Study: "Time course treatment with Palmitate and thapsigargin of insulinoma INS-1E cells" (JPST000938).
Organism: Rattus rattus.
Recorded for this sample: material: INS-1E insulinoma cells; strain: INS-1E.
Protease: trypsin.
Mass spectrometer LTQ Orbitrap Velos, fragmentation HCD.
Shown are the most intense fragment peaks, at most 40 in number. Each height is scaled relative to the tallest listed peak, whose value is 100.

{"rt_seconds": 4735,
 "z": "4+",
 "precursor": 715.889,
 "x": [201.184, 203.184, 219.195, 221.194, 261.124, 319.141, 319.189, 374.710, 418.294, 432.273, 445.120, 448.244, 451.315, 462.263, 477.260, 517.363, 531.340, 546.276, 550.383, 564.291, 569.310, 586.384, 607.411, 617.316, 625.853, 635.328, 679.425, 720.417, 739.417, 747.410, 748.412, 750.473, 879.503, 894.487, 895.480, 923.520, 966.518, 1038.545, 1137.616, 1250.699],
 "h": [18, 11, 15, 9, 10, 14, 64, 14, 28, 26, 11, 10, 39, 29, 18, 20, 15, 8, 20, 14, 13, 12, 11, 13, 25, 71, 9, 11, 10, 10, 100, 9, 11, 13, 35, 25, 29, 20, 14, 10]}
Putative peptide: (itraq8)-GDSALFAVNGFNILVDGGSDRK(itraq8) (prob. 99%)
Matched intensity: 59% | Residues whose order the peaks leave open: G1-D2, V8-F11, N12-I13, G17-R21
Interpreted peaks: 748.41 b5 | 635.33 b4 | 451.32 y1 | 895.48 b6 | 462.26 y6(2+) | 966.52 b7 | 923.52 y6 | 625.85 y9(2+) | 1038.55 y7 | 477.26 b2 | 564.29 b3 | 319.14 int NGF | 1137.62 y8 | 569.31 y8(2+) | 617.32 b4-H2O | 720.42 a5 | 1250.70 y9 | 739.42 y11(2+) | 546.28 b3-H2O